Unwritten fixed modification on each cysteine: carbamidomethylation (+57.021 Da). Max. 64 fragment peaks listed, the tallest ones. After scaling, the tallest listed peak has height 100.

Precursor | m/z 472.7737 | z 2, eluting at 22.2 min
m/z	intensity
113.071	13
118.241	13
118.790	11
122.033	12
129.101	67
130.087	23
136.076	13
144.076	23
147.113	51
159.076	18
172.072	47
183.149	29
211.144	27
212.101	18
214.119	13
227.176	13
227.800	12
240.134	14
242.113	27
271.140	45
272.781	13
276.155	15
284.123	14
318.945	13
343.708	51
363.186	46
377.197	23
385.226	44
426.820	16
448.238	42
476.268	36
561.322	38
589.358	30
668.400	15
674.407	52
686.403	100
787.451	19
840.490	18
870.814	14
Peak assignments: 129.101 is y1-H2O | 674.407 is y6 | 147.113 is y1 | 172.072 is b2 | 271.140 is b3 | 448.238 is y4 | 561.322 is y5 | 377.197 is y3 | 130.087 is y1-NH3 | 144.076 is a2 | 276.155 is y2
Top candidate: NGVIIATEK
How sure: medium, 70%
Other candidates: NGVILATEK, very low, 25%
I/L variants: identical fragment masses.
Further peaks fit a co-eluting peptide: GTTPILSEK [z=2] - 159.076 is b2 | 363.186 is y3 | 476.268 is y4 | 589.358 is y5 | 686.403 is y6 | 787.451 is y7

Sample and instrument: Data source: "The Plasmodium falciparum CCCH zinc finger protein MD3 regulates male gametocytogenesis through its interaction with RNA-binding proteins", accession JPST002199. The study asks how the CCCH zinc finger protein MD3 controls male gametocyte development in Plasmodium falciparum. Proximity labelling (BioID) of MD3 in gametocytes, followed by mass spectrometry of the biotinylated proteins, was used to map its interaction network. Sample conditions: organism: Plasmodium falciparum. The peptides come from proteins digested with trypsin. Note that fragmentation was by HCD.